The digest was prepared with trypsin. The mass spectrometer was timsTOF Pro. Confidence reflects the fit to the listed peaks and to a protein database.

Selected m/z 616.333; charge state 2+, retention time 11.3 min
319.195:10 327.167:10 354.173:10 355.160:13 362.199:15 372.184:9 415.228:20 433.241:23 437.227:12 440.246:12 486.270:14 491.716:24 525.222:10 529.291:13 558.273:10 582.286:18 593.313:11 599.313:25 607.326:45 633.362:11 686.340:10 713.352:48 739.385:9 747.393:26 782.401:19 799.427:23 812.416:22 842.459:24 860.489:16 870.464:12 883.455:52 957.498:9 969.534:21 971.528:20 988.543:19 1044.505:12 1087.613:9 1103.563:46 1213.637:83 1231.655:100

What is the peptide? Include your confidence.
KDQLNSLASQK
Est. probability: 0.99

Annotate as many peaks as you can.
1231.655 [prec], 1103.563 [y10], 607.326 [prec-H2O 2+], 747.393 [y7], 599.313 [b5], 842.459 [y8-H2O], 433.241 [y4], 799.427 [b7], 971.528 [y9-NH3], 415.228 [y4-H2O], 988.543 [y9], 782.401 [b7-NH3], 582.286 [b5-NH3], 860.489 [y8], 362.199 [y3], 486.270 [y9-NH3 2+], 529.291 [y5-NH3], 355.160 [b3-NH3], 870.464 [b8], 633.362 [y6], 686.340 [b6], 354.173 [b3-H2O], 372.184 [b3], 957.498 [b9]

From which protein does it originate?
C3/C5 convertase (si:ch1073-280e3.1, A0A8C9ZQZ6, Sander lucioperca), residues 443 to 453.

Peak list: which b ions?
b3, b5, b6, b7, b8 and b9.

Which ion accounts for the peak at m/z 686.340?
Peak m/z 686.340 -> b6: the first 6 residues (KDQLNS), charge 1+.

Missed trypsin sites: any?
1 missed: after K1.